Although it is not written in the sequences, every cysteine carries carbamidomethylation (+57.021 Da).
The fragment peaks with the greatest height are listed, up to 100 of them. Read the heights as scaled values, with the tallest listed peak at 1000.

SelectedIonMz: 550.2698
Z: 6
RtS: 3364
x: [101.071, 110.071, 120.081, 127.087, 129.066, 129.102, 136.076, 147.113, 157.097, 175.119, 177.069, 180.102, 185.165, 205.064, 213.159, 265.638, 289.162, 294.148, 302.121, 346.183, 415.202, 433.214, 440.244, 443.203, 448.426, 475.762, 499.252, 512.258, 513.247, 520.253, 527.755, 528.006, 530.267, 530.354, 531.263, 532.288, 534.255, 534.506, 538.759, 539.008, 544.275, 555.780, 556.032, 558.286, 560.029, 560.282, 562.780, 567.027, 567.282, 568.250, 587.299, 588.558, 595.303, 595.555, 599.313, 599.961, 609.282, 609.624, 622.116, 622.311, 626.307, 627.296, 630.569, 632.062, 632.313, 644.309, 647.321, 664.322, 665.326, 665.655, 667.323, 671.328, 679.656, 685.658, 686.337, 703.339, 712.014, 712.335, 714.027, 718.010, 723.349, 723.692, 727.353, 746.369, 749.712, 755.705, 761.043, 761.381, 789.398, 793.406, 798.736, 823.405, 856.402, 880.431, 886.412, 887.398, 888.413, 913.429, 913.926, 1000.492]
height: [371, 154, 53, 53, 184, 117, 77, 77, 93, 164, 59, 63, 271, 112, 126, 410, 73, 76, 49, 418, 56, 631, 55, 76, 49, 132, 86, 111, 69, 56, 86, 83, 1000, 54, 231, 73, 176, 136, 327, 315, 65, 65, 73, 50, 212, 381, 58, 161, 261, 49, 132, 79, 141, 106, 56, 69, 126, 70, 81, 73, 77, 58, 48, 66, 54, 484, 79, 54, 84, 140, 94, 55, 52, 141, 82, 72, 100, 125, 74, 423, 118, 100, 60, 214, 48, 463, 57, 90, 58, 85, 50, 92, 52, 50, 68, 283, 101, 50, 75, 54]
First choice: GAPPAREPELSHSGSERPEHTGLLM[+15.9949]GGPSGGGR
Match probability: 90%
PTMs: oxidation on M25 | Matched intensity: 37% | Bonds covered: 10 of 32 | Order taken from the database: G1-A2, P3-H12, G14-M25
Peak labels:
* 101.071 = a2
* 110.071 = immonium H
* 129.066 = b2
* 175.119 = y1
* 265.638 = y6^2
* 289.162 = y3
* 294.148 = y7^2
* 346.183 = y4
* 415.202 = y5-H2O
* 433.214 = y5
* 512.258 = y6-H2O
* 530.267 = y6
* 544.275 = b11-H2O^2
* 644.309 = y8
* 665.326 = b13^2
* 685.658 = y21^3
* 712.335 = y15-H2O^2
* 886.412 = y10-H2O
* 887.398 = y10-NH3
* 888.413 = b9-NH3
* 1000.492 = y11-NH3

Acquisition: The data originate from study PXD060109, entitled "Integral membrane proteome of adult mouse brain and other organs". Species: Mus musculus. Digestion enzyme: trypsin.